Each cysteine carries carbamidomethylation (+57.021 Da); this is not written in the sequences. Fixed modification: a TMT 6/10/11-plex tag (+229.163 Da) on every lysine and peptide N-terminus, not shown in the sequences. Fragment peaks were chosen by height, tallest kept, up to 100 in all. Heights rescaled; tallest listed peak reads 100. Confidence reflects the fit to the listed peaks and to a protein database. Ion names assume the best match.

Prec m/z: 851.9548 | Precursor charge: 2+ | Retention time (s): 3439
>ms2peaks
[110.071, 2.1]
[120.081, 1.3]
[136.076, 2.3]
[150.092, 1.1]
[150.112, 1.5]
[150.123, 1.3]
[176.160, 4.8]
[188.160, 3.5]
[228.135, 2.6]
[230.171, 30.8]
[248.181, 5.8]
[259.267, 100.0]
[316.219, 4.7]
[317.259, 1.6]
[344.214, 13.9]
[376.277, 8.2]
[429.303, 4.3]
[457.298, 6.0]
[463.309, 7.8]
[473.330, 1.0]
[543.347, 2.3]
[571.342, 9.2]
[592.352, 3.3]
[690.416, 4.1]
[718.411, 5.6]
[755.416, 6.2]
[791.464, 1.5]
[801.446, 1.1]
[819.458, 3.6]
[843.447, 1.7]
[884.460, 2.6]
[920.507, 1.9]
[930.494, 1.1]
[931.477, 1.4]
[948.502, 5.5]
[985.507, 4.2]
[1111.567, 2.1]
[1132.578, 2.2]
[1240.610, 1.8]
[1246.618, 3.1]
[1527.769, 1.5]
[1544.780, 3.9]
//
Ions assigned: 376.277 y1 +K; 463.309 y2 +S; 592.352 y3 +E; 755.416 y4 +Y; 884.460 y5 +E; 985.507 y6 +T; 1132.578 y7 +F; 1246.618 y8 +N; 344.214 b1 +N; 457.298 b2 +L; 571.342 b3 +N; 718.411 b4 +F; 819.458 b5 +T; 948.502 b6 +E; 1111.567 b7 +Y; 1240.610 b8 +E; 801.446 b5-18; 930.494 b6-18; 931.477 b6-17; 316.219 a1; 429.303 a2; 543.347 a3; 690.416 a4; 791.464 a5; 920.507 a6; 843.447 prec-17^2; 120.081 imm F; 136.076 imm Y; 230.171 whole tag
Rank 1: NLNFTEYESK [99%]
PTMs: only the fixed ones
Elemental formula: C71[13C]8H121N15[15N]2O24
Calculated mass: 1701.8979 Da
Matched intensity: 52%
Bond coverage: 9 of 9
Protein match: Uncharacterized protein YrhO (yrhO, O05405)
Location: 11-20
Protein's organism: Bacillus subtilis

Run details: The sample comes from Bacillus subtilis PY79. Peptides were generated by digestion with trypsin. Which instrument? Orbitrap Fusion.